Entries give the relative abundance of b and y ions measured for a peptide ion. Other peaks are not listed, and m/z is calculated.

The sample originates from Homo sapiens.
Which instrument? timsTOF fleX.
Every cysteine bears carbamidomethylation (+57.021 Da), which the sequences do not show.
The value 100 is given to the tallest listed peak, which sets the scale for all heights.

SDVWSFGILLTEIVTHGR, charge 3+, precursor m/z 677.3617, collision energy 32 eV
m_z:302.135 rel:81 assignment:b3
m_z:470.247 rel:45 assignment:y4
m_z:488.214 rel:50 assignment:b4
m_z:569.315 rel:68 assignment:y5
m_z:654.885 rel:82 assignment:y12++
m_z:682.399 rel:82 assignment:y6
m_z:728.420 rel:68 assignment:y13++
m_z:771.936 rel:73 assignment:y14++
m_z:811.442 rel:29 assignment:y7
m_z:864.975 rel:100 assignment:y15++
m_z:912.490 rel:93 assignment:y8
m_z:914.509 rel:9 assignment:y16++
m_z:1025.574 rel:39 assignment:y9
m_z:1138.658 rel:49 assignment:y10
m_z:1251.742 rel:68 assignment:y11

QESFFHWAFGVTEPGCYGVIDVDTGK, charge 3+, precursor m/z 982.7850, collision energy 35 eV
m_z:305.182 rel:37 assignment:y3
m_z:420.209 rel:34 assignment:y4
m_z:492.209 rel:20 assignment:b4
m_z:519.277 rel:20 assignment:y5
m_z:590.764 rel:10 assignment:b9++
m_z:634.304 rel:60 assignment:y6
m_z:668.809 rel:50 assignment:b11++
m_z:690.827 rel:100 assignment:y13++
m_z:719.333 rel:67 assignment:b12++
m_z:747.388 rel:37 assignment:y7
m_z:755.348 rel:45 assignment:y14++
m_z:776.336 rel:6 assignment:b6
m_z:783.854 rel:66 assignment:b13++
m_z:805.872 rel:38 assignment:y15++
m_z:832.381 rel:28 assignment:b14++
m_z:860.891 rel:26 assignment:b15++
m_z:903.478 rel:46 assignment:y9
m_z:940.907 rel:33 assignment:b16++
m_z:957.451 rel:38 assignment:y18++
m_z:1022.438 rel:47 assignment:b17++
m_z:1033.453 rel:28 assignment:b8
m_z:1050.949 rel:52 assignment:b18++
m_z:1066.542 rel:6 assignment:y10
m_z:1100.483 rel:5 assignment:b19++
m_z:1226.572 rel:28 assignment:y11
m_z:1228.073 rel:44 assignment:y22++
m_z:1264.073 rel:51 assignment:b22++
m_z:1283.594 rel:38 assignment:y12
m_z:1321.586 rel:24 assignment:b23++
m_z:1336.611 rel:19 assignment:b11
m_z:1380.646 rel:28 assignment:y13
m_z:1409.645 rel:15 assignment:y25++
m_z:1509.689 rel:31 assignment:y14

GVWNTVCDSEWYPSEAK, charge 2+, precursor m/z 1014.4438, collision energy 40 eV
m_z:218.150 rel:47 assignment:y2
m_z:347.193 rel:44 assignment:y3
m_z:434.225 rel:41 assignment:y4
m_z:457.219 rel:40 assignment:b4
m_z:531.277 rel:100 assignment:y5
m_z:558.267 rel:49 assignment:b5
m_z:657.336 rel:75 assignment:b6
m_z:694.341 rel:38 assignment:y6
m_z:817.366 rel:25 assignment:b7
m_z:880.420 rel:35 assignment:y7
m_z:932.393 rel:41 assignment:b8
m_z:1009.463 rel:14 assignment:y8
m_z:1019.425 rel:23 assignment:b9
m_z:1096.495 rel:42 assignment:y9
m_z:1148.468 rel:6 assignment:b10
m_z:1211.521 rel:32 assignment:y10
m_z:1334.547 rel:27 assignment:b11
m_z:1371.552 rel:6 assignment:y11
m_z:1470.621 rel:44 assignment:y12
m_z:1497.610 rel:28 assignment:b12
m_z:1571.668 rel:16 assignment:y13
m_z:1685.711 rel:26 assignment:y14